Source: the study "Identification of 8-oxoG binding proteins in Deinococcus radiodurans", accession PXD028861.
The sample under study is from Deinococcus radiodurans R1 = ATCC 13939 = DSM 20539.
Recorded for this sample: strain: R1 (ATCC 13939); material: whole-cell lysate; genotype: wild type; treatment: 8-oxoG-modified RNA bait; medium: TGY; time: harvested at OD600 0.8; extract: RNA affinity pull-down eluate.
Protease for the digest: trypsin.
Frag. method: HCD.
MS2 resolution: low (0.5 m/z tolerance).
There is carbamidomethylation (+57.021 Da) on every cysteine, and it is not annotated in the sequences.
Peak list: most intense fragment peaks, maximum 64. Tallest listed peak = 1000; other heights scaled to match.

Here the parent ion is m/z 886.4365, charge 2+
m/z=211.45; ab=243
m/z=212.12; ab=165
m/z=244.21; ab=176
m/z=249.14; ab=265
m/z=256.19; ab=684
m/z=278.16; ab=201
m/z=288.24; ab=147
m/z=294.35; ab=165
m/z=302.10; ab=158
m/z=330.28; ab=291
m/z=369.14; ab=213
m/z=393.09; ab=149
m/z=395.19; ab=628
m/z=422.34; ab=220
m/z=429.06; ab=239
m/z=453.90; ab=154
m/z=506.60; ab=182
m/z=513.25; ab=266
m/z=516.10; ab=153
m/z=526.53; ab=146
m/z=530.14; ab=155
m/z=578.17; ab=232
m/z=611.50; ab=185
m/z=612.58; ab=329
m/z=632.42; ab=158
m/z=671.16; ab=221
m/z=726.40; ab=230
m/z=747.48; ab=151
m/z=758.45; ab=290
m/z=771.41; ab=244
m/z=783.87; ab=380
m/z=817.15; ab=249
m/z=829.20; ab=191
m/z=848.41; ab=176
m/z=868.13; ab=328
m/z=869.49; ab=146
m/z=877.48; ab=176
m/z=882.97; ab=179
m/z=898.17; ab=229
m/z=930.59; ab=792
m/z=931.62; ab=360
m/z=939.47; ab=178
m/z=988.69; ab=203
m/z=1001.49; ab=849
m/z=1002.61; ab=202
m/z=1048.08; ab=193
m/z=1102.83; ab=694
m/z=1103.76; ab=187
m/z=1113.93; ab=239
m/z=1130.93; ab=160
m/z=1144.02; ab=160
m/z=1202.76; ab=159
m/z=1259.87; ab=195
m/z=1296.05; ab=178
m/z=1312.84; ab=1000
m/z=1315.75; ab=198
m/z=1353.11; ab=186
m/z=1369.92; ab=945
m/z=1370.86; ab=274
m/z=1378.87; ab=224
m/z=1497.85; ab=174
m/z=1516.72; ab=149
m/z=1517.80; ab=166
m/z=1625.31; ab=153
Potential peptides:
#1 AALFGPLTAFGDTDGYR (prob. 99%)
Mods: none
Mass error: +0.4 ppm
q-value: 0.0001
Protein match: Ribosomal RNA large subunit methyltransferase DR_0049 (DR_0049, Q9RYA1)
Protein positions: 99-115
Measured neutral mass: 1770.858 Da
Order taken from the database: A1-L3, P6-L7, F10-G11, T13-D14, G15-R17
Peak labels: y3 (395.19); y5 (611.50); y6 (726.40); y8 (930.59); y9 (1001.49); y10 (1102.83); y12 (1312.84); y13 (1369.92); y14 (1516.72); b3 (256.19); b8 (771.41); precursor-H2O^2 (877.48); y8 isotope (931.62); y9 isotope (1002.61); y10 isotope (1103.76); y13 isotope (1370.86); y14 isotope (1517.80)